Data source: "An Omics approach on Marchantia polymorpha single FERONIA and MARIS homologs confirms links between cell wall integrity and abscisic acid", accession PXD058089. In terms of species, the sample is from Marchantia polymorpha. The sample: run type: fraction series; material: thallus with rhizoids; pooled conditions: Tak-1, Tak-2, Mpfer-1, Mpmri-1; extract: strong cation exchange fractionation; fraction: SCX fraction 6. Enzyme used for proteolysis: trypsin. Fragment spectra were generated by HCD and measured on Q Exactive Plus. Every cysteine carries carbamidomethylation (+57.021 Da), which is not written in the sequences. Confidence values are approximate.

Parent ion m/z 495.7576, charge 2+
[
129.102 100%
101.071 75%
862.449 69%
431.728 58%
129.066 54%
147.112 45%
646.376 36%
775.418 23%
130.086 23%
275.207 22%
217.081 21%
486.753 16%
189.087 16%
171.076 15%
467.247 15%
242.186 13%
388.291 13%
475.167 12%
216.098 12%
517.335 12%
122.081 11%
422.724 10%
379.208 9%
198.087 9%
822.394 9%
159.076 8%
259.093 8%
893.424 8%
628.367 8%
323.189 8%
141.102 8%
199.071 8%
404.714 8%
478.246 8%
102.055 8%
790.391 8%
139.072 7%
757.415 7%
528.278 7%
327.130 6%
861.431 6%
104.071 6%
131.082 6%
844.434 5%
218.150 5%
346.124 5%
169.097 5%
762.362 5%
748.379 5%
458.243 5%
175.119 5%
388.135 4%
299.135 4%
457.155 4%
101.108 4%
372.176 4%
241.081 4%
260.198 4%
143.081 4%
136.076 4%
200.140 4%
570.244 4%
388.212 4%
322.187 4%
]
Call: GASEEELKK
Confidence: near certain
Elemental formula: C41H71N11O17; Monoisotopic mass: 989.5029 Da; Precursor error: -2.3 ppm; From protein: 1-phosphatidylinositol-3-phosphate 5-kinase (AXG93_4324s1170, A0A176VZV8); Protein positions: 600-608; Precursor neutral mass: 989.501 Da
Fragment annotation:
147.112	y1 +K
275.207	y2 +K
388.291	y3 +L
517.335	y4 +E
646.376	y5 +E
775.418	y6 +E
388.212	y6^2
862.449	y7 +S
431.728	y7^2
467.247	y8^2 +A
129.066	b2 +GA
216.098	b3 +S
129.102	y1-H2O
130.086	y1-NH3
628.367	y5-H2O
757.415	y6-H2O
379.208	y6-H2O^2
844.434	y7-H2O
422.724	y7-H2O^2
458.243	y8-H2O^2
198.087	b3-H2O
327.130	b4-H2O
101.071	a2
486.753	p-H2O^2
131.082	int(AS-CO)
159.076	int(AS)
189.087	int(SE-CO)
199.071	int(SE-H2O)
217.081	int(SE)
241.081	int(EE-H2O)
242.186	int(LK)
259.093	int(EE)
346.124	int(SEE)
372.176	int(EEL)
388.135	int(EEE)
475.167	int(SEEE)
101.108	immonium K
102.055	immonium E